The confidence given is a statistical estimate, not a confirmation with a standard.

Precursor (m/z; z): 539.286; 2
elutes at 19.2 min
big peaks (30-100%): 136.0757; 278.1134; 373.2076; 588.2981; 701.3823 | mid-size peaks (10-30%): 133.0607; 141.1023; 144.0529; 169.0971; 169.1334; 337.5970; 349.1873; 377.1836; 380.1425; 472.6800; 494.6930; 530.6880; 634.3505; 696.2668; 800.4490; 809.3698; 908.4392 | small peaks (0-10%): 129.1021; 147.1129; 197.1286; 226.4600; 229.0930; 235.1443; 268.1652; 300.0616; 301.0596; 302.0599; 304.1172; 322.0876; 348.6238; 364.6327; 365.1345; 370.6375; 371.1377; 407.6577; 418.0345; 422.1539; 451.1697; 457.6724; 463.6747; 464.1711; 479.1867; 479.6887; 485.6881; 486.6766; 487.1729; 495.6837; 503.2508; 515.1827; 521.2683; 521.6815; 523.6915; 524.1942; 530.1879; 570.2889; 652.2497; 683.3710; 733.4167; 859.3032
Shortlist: {"GGYVLGGTPEK": "probable, 90%"}
PTMs: none
Elemental formula: C48H76N12O16
Monoisotopic mass: 1076.5502 Da
Bond coverage: 5 of 10
Observed mass: 1076.557 Da
Fragment annotation:
y1-H2O: 129.1021
imm. Y: 136.0757
y1: 147.1129
b3: 278.1134
a4: 349.1873
y3: 373.2076
b4: 377.1836
y6-H2O: 570.2889
y6: 588.2981
y7-H2O: 683.3710
y7: 701.3823
y8: 800.4490

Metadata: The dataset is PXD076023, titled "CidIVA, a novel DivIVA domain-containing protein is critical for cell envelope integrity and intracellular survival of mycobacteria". Enzyme used for proteolysis: trypsin. Instrument and fragmentation method: orbitrap, HCD.